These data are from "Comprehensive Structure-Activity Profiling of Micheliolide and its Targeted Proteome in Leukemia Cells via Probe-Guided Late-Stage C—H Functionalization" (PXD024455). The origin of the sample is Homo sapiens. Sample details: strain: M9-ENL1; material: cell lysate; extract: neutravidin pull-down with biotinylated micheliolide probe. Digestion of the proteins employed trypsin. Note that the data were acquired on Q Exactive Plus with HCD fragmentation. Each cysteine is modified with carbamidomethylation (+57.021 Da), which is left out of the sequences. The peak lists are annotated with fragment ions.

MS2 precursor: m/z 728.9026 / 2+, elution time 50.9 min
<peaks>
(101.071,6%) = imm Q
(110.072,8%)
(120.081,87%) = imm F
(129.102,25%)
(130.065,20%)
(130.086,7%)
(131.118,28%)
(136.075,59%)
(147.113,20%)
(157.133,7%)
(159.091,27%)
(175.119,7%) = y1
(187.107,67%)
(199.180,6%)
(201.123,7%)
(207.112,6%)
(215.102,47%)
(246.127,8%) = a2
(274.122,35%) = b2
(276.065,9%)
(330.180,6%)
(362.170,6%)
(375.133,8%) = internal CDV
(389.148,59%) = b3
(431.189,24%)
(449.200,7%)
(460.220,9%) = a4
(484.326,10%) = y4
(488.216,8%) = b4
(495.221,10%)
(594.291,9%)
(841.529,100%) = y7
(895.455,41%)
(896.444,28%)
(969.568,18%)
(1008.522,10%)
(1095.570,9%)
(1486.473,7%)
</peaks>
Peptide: LCDVQPFLPVLR
Match probability: 0.99
PTMs: only the fixed ones
Elemental formula: C67H109N17O17S
Explained intensity: 39%
Bond coverage: 6 of 11
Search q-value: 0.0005
Protein: Phosphatidylinositol 4,5-bisphosphate 3-kinase catalytic subunit delta isoform (PIK3CD, O00329)
Organism: Homo sapiens
Observed mass: 1455.791 Da
Order not shown by the fragments: L1-C2, P6-L8, P9-L11